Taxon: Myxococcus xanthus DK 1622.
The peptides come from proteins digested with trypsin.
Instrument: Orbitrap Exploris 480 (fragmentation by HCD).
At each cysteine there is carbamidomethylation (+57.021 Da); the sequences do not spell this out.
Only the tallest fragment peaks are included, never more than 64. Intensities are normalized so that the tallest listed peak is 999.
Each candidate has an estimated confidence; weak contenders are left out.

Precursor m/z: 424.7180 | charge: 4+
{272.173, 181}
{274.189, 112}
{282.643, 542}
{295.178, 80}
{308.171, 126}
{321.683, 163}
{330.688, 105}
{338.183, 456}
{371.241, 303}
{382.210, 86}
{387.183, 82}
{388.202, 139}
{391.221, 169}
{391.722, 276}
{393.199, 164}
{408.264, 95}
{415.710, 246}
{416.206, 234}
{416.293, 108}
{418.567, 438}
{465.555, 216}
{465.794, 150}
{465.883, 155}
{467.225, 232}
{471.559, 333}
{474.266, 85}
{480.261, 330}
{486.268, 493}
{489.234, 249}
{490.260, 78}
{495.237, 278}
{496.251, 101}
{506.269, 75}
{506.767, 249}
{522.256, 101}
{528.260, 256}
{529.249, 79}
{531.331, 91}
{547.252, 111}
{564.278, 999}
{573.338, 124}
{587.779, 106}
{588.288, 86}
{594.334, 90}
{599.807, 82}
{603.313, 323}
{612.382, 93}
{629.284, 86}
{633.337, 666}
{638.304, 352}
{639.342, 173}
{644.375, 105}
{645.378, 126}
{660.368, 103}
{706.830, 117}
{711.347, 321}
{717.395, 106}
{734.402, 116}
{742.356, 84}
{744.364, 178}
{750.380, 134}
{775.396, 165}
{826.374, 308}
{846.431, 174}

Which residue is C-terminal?
R, that is, arginine.

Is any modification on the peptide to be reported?
No modifications to list.

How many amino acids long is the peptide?
Number of residues: 14.

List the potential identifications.
LVAHTGYKDFPEYR
Confidence: 99%

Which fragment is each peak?
y2+ = 338.18, y3+ = 467.23, y4+ = 564.28, y4++ = 282.64, y5+ = 711.35, y6+ = 826.37, y9++ = 587.78, y10++ = 638.30, y11++ = 706.83, y11+++ = 471.56, y12++ = 742.36, y12+++ = 495.24, y13+++ = 528.26, y4-NH3+ = 547.25, VAH internal = 308.17

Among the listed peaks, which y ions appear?
y2, y3, y4, y5, y6, y9, y10, y11, y12 and y13.

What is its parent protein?
Deoxyhypusine synthase family protein (MXAN_1678, Q1DBP3), residues 84 to 97.

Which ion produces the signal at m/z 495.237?
m/z 495.237 is due to y12+++, that is, the last 12 residues (AHTGYKDFPEYR), charge 3+.

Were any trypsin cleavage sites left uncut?
Number missed: 1, directly after K8.